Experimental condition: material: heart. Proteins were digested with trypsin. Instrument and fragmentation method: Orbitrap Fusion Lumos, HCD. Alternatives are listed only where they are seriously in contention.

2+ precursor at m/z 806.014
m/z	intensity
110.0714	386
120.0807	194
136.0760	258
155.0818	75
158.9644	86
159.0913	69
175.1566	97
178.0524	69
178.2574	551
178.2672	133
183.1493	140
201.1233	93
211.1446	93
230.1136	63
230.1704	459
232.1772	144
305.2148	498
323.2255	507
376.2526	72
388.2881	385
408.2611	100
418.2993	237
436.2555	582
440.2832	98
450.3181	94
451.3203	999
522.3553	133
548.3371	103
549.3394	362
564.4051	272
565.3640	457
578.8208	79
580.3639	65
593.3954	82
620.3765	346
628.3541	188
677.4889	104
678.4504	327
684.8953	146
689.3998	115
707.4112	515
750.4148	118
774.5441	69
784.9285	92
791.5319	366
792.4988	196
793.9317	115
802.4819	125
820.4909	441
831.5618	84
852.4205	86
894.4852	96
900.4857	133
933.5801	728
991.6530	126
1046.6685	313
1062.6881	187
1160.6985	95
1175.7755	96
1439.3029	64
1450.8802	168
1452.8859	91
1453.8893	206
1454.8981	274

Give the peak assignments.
{"internal SI": 201.1233, "cleaved tag": 305.2148, "a1": 408.2611, "b1": 436.2555, "y1": 451.3203, "y2-17": 548.3371, "b2": 549.3394, "y2": 565.3640, "b3": 620.3765, "y3": 678.4504, "b4-18": 689.3998, "b4": 707.4112, "y4": 791.5319, "a5": 792.4988, "b5-18": 802.4819, "b5": 820.4909, "b6": 933.5801, "y6": 991.6530, "b7": 1046.6685, "y7": 1062.6881, "b8": 1160.6985, "y8": 1175.7755}

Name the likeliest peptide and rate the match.
[+304.2071]-MLASILINK[+304.2071] - 99%

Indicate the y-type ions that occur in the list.
y1, y2, y3, y4, y6, y7 and y8.

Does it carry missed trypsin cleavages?
The peptide contains none.